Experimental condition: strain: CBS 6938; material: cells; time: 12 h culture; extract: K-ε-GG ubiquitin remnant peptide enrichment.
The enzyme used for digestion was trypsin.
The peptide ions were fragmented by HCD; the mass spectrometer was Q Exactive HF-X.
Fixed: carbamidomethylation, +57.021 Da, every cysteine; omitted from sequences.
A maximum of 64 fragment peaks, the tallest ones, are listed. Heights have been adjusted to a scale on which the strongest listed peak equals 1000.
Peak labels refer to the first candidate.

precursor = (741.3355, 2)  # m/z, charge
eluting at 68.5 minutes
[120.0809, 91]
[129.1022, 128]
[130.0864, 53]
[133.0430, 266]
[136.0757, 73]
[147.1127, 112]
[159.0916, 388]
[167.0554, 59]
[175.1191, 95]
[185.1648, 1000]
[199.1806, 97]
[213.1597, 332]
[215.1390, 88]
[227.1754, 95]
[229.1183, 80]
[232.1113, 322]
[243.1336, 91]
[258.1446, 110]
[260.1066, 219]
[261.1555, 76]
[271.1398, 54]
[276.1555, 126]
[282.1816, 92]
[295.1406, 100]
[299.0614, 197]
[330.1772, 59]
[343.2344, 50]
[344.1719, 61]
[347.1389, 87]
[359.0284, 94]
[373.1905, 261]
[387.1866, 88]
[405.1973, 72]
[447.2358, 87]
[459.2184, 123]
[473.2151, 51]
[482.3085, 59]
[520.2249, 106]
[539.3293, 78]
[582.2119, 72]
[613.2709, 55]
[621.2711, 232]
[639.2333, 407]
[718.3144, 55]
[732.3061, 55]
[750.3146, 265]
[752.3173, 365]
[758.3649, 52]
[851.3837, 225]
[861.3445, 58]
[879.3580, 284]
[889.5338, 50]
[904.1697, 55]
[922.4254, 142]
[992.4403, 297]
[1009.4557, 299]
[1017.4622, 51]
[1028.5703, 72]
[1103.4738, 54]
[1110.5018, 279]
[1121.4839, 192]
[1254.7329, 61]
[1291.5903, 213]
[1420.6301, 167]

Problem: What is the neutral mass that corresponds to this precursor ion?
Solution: 1480.656 Da [(m/z − 1.00728) × 2].

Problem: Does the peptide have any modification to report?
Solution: Modifications to report: none.

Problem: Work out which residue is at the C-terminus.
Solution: The residue is arginine (R).

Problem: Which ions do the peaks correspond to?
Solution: y1 = 175.12; y4 = 582.21; y5 = 639.23; y6 = 752.32; y7 = 851.38; y8 = 922.43; y9 = 1009.46; y10 = 1110.50; b5 = 473.22; b7-H2O = 613.27; internal SAV = 258.14; imm C(cam) = 133.04; imm W = 159.09

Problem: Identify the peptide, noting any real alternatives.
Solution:
#1 GGAWTSAVLGCCSR [confident]

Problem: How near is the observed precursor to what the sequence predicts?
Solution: +0.9 ppm, based on a calculated m/z of 741.3348.

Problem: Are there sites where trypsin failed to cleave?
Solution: None.

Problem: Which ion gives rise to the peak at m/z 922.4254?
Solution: The signal at m/z 922.4254 is annotated y8: the last 8 residues (AVLGCCSR), charge 1+.

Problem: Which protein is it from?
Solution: NAD/FAD-utilizing protein possibly involved in translation (A0A0F7SV64), residues 1027 to 1040.